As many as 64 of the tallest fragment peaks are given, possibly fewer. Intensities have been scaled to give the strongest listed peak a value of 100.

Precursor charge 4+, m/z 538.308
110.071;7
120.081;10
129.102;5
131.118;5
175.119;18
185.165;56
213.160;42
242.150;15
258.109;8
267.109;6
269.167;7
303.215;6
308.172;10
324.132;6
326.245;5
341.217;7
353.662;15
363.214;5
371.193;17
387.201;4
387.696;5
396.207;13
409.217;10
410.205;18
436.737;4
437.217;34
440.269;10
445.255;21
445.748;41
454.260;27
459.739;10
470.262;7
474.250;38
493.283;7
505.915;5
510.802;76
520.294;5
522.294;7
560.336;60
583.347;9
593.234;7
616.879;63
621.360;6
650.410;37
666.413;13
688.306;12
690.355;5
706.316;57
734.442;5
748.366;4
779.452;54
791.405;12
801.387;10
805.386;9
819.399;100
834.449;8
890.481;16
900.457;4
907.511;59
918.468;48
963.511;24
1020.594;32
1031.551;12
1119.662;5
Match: LGHEPGDLVLVIQELPHKR (confidence 99%)
Modifications: none
Backbone bonds with an ion: 14 of 18
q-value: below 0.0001
Fragment assignments: y1 (175.119), y2 (303.215), y3 (440.269), y4++ (269.167), y5 (650.410), y6 (779.452), y7 (907.511), y7++ (454.260), y8 (1020.594), y8++ (510.802), y9 (1119.662), y9++ (560.336), y10++ (616.879), y11++ (666.413), b3 (308.172), b4 (437.217), b7 (706.316), b7++ (353.662), b8 (819.399), b8++ (410.205), b9 (918.468), b9++ (459.739), b10 (1031.551), y4-NH3 (520.294), y7-NH3 (890.481), y7-H2O++ (445.255), y7-NH3++ (445.748), b7-H2O (688.306), b8-H2O (801.387), b9-H2O (900.457), a4 (409.217), a8 (791.405), internal LV-CO (185.165), internal LV (213.160), internal IQ (242.150), internal QE (258.109), internal HE (267.109), internal GHE (324.132), internal LVL (326.245), internal VIQ (341.217), internal PHK (363.214), internal IQE (371.193), internal VIQE (470.262), immonium H (110.071)

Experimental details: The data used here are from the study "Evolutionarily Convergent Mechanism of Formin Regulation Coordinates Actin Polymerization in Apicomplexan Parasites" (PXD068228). The sample material stems from Toxoplasma gondii ME49. The sample: strain: ME49; extract: in-gel tryptic digest. Enzyme used for proteolysis: trypsin. Acquisition was done on Orbitrap Eclipse.